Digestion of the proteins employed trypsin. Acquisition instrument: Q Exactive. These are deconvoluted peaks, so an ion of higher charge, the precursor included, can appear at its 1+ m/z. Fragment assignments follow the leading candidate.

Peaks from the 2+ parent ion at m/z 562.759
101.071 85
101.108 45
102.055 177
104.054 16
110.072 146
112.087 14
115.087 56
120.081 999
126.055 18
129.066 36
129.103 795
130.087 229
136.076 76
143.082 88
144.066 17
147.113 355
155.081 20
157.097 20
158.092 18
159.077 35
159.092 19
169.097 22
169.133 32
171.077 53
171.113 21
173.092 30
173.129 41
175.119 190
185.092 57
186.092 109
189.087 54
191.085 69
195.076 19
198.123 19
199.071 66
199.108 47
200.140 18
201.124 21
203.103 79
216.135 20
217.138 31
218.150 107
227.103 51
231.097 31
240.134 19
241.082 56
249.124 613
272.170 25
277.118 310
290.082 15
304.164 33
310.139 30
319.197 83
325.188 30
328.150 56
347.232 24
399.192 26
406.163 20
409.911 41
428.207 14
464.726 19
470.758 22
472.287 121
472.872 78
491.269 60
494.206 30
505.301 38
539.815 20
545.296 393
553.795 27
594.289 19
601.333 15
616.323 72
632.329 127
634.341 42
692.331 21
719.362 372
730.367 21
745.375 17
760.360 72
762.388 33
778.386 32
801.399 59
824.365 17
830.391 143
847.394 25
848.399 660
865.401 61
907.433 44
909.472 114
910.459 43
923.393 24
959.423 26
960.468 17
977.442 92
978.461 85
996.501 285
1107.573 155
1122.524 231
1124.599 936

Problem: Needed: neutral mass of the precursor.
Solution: Computed: 1123.503 Da. Method: (m/z − 1.00728) × 2.

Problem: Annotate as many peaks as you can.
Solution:
imm K: 101.108
imm E: 102.055
imm F: 120.081
y1-18: 129.103
y1-17: 130.087
y1: 147.113
internal TA-18: 155.081
internal SP-28: 157.097
internal TA: 173.092
internal SP: 185.092
internal PE-28: 199.108
y2-18: 200.140
y2-17: 201.124
internal ET-28: 203.103
y2: 218.150
internal PE: 227.103
internal ET: 231.097
a2: 249.124
b2: 277.118
internal PET-18: 310.139
y3: 319.197
internal PET: 328.150
b3: 406.163
y5: 545.296
y6: 632.329
y7: 719.362
y8-18: 830.391
y8: 848.399
y9-18: 959.423
y9: 977.442

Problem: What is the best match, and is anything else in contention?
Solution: FEESSPETAK (prob. 0.99)

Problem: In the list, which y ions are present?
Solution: y1, y2, y3, y5, y6, y7, y8 and y9.